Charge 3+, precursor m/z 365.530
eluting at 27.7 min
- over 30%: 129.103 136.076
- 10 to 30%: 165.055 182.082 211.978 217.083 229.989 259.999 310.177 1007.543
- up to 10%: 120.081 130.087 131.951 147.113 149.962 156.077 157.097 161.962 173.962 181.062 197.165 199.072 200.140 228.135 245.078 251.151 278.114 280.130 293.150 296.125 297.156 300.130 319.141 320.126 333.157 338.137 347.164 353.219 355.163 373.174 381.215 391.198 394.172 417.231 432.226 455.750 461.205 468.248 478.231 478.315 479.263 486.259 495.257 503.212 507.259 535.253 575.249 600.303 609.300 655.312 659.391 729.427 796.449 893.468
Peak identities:
y1 +Y: 182.082
y2 +H: 319.141
y3 +L: 432.226
y5 +KV: 659.391
y6 +H: 796.449
y7 2+ +N: 455.750
y8 +P: 1007.543
y7-NH3: 893.468
a2: 157.097
internal-HKVL: 478.315
imm. Y: 136.076
Sequence: SPNHKVLHY, probability 0.99
Formula: C50H75N15O13 | Calculated monoisotopic mass: 1093.5669 Da | Source protein: Engulfment and cell motility protein 1 (ELMO1, Q92556) | Location: 580-588 | Neutral mass: 1093.568 Da

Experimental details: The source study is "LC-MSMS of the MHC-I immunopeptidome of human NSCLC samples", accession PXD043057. Species of origin: Homo sapiens. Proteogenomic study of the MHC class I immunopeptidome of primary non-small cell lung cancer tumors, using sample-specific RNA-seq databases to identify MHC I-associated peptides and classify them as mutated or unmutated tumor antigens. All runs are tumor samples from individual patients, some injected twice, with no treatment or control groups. Sample details: material: lung tumor tissue; clinical group: non-small cell lung carcinoma; extract: MHC class I immunoprecipitation (W6/32), eluted peptides. The experiment did not involve protease digestion of the sample. Note that the instrument was orbitrap.